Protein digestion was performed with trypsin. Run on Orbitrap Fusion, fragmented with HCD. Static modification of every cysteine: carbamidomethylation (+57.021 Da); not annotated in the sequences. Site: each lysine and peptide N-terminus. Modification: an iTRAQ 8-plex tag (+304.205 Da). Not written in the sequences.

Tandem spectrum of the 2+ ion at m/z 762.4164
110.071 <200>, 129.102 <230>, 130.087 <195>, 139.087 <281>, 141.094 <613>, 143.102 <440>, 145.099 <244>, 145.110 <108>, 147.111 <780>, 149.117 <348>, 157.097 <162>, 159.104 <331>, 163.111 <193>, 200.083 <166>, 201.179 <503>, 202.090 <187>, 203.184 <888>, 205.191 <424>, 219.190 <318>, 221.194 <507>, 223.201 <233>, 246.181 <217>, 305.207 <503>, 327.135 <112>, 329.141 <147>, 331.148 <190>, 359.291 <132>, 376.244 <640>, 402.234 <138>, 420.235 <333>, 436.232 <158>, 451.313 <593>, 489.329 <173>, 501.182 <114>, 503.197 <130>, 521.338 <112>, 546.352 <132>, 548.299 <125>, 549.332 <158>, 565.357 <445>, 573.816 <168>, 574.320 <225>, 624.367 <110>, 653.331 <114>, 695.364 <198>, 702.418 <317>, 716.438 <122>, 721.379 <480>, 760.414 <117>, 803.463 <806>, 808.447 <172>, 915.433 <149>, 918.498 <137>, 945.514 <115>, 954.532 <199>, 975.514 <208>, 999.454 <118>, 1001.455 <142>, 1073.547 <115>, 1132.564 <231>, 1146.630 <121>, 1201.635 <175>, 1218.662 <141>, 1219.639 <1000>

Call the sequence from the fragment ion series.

Precursor m/z 762.4164, charge 2+, neutral mass 1522.818 Da.

For the y series, read from the C-terminus and start from water plus a proton (19.018):
y1 451.313: +432.295 = K(+304.21)
y2 565.357: +114.044 = N
y3 702.418: +137.061 = H
y4 803.463: +101.045 = T
y5 918.498: +115.035 = a mass that would fit D
y6 975.514: +57.016 = G
Step from the final y ion to the whole peptide (MH+): 548.31 = a gap, perhaps F + P, or L/I + M, or M(+15.99) + P, after taking off the terminal +304.21

Series: b; read from: N-terminus; start: a proton (1.007):
b2 549.332: +548.325 = a gap, perhaps F + P, or L/I + M, after taking off the terminal +304.21
b4 721.379: +172.047 = a gap, perhaps D + G

Sequence with mass gaps: <548.325>G<115.035>THNK.

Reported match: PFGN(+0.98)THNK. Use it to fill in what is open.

Gap 548.325 -> (+304.21)-PF (548.327)
Gap 115.035 -> N(+0.98) (115.027)
Calculated mass 1522.835 Da; observed 1522.818 Da.

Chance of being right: 99%
Annotated peaks: 803.463: y4, 451.313: y1, 721.379: b4, 565.357: y2, 702.418: y3, 975.514: y6, 110.071: imm. H, 549.332: b2, 402.234: y4^2+, 918.498: y5, 521.338: a2